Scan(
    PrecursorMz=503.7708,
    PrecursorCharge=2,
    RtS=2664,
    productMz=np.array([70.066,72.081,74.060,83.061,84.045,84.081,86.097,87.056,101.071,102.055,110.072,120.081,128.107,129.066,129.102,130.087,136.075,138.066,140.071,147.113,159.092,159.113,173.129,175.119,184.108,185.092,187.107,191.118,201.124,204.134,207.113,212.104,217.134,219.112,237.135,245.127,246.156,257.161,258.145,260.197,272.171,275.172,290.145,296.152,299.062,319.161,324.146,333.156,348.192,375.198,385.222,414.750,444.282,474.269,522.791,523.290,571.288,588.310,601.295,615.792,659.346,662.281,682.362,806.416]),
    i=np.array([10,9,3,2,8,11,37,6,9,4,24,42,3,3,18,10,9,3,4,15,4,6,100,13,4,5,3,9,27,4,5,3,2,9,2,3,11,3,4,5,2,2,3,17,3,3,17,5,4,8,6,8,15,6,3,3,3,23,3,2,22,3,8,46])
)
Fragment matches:
ion	m/z
imm(V)	72.081
imm(E-H2O)	84.045
imm(L/I)	86.097
imm(N)	87.056
imm(E)	102.055
imm(F)	120.081
a2	173.129
y1	175.119
internal FA-CO	191.118
b2	201.124
internal FA	219.112
y2	246.156
internal FAN	333.156
b3	348.192
y3	375.198
y4	474.269
y5-NH3	571.288
y5	588.310
y6	659.346
y7	806.416
Peptide candidates:
- SIFANVEAR	99%
Formula: C44H71N13O14
Calculated mass: 1005.5243 Da
Explained intensity: 59%
Backbone bonds with an ion: 7 of 8
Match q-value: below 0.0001
Taxon: Bos taurus
Precursor neutral mass: 1005.527 Da

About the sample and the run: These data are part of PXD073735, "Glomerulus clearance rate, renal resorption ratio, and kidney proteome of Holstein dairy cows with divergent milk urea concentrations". Derived from Bos taurus. Conditions of this sample: strain: German Holstein; material: kidney cortex and medulla; medium: total mixed ration, 15% crude protein. Cleaved with trypsin. Mass spectrometer used: Q Exactive HF.